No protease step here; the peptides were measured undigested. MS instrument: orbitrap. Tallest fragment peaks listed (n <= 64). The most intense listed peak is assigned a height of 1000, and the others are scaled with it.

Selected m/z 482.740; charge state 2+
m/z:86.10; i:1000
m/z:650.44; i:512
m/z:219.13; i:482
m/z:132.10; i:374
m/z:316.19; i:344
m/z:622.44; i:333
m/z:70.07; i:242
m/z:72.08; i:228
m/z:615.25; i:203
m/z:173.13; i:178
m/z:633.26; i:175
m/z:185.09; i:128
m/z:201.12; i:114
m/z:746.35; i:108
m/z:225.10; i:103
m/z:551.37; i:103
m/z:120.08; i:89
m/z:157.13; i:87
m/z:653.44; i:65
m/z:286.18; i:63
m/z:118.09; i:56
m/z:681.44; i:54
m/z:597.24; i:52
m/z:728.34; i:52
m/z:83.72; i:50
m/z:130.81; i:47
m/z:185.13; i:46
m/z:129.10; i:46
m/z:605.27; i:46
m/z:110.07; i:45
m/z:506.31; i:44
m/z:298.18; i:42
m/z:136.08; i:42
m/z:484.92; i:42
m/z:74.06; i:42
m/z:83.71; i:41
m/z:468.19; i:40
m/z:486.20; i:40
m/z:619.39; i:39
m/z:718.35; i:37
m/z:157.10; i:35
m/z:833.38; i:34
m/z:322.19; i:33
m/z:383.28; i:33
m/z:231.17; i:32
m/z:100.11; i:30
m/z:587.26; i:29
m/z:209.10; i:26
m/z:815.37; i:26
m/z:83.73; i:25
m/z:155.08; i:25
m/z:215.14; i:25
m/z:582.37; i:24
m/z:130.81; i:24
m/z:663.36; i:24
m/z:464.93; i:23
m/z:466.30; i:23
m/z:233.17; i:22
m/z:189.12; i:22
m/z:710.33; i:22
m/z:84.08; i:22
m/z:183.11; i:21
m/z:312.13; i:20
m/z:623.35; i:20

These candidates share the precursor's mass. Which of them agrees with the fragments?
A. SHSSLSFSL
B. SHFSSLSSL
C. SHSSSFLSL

It is C, SHSSSFLSL.

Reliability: 99%
Interpreted peaks:
y1 132.10
y2 219.13
b2 225.10
b3 312.13
b5 486.20
b6 633.26
b7 746.35
b8 833.38
y2-H2O 201.12
b5-H2O 468.19
b6-H2O 615.25
b7-H2O 728.34
b8-H2O 815.37
a6 605.27
a7 718.35
L/I immonium 86.10
H immonium 110.07
F immonium 120.08